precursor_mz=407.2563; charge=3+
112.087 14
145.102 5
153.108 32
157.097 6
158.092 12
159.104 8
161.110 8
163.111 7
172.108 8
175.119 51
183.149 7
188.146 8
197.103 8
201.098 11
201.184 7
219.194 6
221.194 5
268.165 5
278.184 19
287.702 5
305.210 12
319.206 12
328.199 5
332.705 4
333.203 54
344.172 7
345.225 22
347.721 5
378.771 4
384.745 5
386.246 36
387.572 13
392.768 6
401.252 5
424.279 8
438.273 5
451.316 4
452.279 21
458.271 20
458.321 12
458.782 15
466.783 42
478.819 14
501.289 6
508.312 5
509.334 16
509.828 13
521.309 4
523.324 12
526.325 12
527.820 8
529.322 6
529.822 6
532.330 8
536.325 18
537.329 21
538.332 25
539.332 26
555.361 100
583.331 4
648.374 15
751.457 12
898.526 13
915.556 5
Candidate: [+304.2054]-FGRPLGIR
How sure: highly likely, 95%
Alternative assignments: none
Modifications: an iTRAQ 8-plex tag on the N-terminus
Formula: C49[13C]7H94N17[15N]O12
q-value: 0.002
Matched peaks:
imm. R-NH3 112.09
y1-NH3+ 158.09
y1+ 175.12
internal PLG 268.17
y5++ 278.18
whole tag 305.21
y3-NH3+ 328.20
b3++ 333.20
y3+ 345.23
y6-NH3++ 347.72
y7++ 384.75
precursor-H2O+++ 401.25
b5++ 438.27
b1+ 452.28
b6-NH3++ 458.27
b6++ 466.78
b7++ 523.32
y5-NH3+ 538.33
y5+ 555.36
b3-NH3+ 648.37
y7-NH3+ 751.46

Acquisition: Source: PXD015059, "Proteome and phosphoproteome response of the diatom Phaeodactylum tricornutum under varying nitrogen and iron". The analysed material came from Phaeodactylum tricornutum. Sample conditions: material: cells. The digesting enzyme was trypsin. MS instrument: LTQ Orbitrap Velos.